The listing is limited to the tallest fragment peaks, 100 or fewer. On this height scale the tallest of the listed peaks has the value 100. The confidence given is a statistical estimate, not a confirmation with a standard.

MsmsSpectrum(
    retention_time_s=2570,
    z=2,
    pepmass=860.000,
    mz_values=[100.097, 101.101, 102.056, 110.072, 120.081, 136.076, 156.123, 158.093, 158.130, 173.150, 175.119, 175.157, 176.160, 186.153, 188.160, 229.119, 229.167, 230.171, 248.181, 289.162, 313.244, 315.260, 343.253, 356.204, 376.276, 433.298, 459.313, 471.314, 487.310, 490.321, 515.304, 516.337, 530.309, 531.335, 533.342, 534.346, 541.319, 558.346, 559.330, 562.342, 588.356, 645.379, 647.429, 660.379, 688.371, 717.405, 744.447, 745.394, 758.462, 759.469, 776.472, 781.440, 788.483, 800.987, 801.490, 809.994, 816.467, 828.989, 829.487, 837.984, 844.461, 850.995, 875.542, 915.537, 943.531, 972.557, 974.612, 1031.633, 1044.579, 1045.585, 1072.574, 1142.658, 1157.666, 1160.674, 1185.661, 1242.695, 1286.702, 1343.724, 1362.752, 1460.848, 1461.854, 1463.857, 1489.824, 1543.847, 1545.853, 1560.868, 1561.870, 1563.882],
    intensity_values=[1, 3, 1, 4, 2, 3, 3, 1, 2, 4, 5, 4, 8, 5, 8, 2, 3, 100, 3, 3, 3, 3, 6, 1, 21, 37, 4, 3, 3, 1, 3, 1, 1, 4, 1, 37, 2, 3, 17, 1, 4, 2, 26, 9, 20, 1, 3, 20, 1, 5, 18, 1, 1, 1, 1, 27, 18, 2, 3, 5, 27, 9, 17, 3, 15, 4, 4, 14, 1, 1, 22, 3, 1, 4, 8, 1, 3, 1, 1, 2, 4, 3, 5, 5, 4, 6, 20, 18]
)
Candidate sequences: {"(+229.16)-TK(+100.02)EGVVEITGK(+229.16)": 0.90}
PTMs: a TMT 6/10/11-plex tag on the N-terminus, succinylation on K2 and a TMT 6/10/11-plex tag on K11; Share of listed intensity explained: 68%; Bond coverage: 9 of 10; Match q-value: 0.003
Ion assignments: 230.17: cleaved tag, 534.35: y3, 433.30: y2, 844.46: b5, 647.43: y4, 1072.57: b7, 376.28: y1, 688.37: b3, 745.39: b4, 776.47: y5, 816.47: a5, 559.33: b2, 875.54: y6, 943.53: b6, 1031.63: y8, 660.38: a3, 851.00: p-H2O 2+, 1185.66: b8, 531.34: a2, 1160.67: y9, 974.61: y7, 915.54: a6, 1286.70: b9, 1142.66: y9-H2O, 541.32: b2-H2O, 229.12: int VE, 758.46: y5-H2O, 516.34: y3-H2O, 102.06: imm. E, 1343.72: b10, 1157.67: a8, 1045.59: a7 M+1, 1044.58: a7

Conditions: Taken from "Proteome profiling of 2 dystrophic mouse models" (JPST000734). The sample comes from Mus musculus. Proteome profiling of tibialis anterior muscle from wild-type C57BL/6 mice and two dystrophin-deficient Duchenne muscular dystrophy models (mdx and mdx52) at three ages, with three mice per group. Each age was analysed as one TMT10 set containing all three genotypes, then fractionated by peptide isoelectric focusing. Recorded for this sample: strain: C57BL/6 background; material: tibialis anterior muscle; health: mixed: healthy and Duchenne muscular dystrophy models; multiplexed genotypes: wild type, mdx, mdx52 (3 mice each); fraction: IEF fraction 33. The protease here was trypsin. These are HCD spectra acquired on Q Exactive.